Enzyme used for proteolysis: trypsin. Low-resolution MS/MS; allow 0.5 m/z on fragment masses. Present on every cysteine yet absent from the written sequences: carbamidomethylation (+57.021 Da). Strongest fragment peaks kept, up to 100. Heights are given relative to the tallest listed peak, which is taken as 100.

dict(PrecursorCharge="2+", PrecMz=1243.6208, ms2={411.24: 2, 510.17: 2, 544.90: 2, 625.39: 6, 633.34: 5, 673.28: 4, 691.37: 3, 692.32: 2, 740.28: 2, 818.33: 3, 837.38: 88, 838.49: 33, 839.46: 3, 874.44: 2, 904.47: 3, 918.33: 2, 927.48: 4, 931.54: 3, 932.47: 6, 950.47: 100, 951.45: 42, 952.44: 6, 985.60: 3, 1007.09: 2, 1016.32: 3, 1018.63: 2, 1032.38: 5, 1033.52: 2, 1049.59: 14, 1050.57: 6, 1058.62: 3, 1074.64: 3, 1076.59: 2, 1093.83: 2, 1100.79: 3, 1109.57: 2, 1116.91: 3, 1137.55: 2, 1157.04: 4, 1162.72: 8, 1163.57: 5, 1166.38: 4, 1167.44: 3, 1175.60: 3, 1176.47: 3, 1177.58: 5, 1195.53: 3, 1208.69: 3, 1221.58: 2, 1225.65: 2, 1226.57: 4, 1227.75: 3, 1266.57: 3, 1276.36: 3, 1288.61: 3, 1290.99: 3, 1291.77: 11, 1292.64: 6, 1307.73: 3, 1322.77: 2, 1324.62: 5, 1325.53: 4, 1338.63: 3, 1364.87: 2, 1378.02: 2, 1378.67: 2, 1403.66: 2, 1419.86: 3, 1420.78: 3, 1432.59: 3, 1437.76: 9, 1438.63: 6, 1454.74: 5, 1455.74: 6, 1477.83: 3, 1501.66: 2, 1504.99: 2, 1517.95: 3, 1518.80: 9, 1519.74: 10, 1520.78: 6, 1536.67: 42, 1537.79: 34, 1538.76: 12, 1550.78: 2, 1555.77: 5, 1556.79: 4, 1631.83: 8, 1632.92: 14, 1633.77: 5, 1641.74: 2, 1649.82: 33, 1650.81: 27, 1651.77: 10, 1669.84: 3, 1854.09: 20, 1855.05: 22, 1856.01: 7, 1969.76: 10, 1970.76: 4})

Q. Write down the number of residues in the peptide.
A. 22 amino acid residues.

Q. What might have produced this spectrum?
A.
#1 TAVVFDPSNTYELVLPDDVTYK 99%

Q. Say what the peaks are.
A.
y8 950.47
y7 837.38
y8 13C 951.45
b14 1536.67
b14 13C 1537.79
b15 1649.82
y7 13C 838.49
b15 13C 1650.81
y16 13C 1855.05
y16 1854.09
b15-NH3 1632.92
y9 1049.59
y11 1291.77
b14-NH3 1519.74
b14-H2O 1518.80
b13 1437.76
b15-H2O 1631.83
y10 1162.72
b14-NH3 13C 1520.78
y9 13C 1050.57
y5 625.39
y8-H2O 932.47
b13 13C 1438.63
y11 13C 1292.64
b15-NH3 13C 1633.77
y10 13C 1163.57
b6 633.34
y12 1454.74
b11-H2O 1177.58
b12 1324.62
y13 1555.77
y13 13C 1556.79
b12 13C 1325.53
b13-H2O 1419.86
y14 1669.84
b9 931.54
b11 1195.53
b12-NH3 1307.73
y3 411.24
y6 740.28

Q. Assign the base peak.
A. The signal at m/z 950.47 corresponds to y8, namely the last 8 residues (LPDDVTYK), charge 1+.

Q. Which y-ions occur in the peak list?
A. y3, y5, y6, y7, y8, y9, y10, y11, y12, y13, y14 and y16.

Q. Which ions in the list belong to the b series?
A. b6, b9, b11, b12, b13, b14 and b15.

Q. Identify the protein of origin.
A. ABC transporter domain-containing protein (A0A8W8LR65), residues 135 to 156; number of other genes with the same peptide: 1.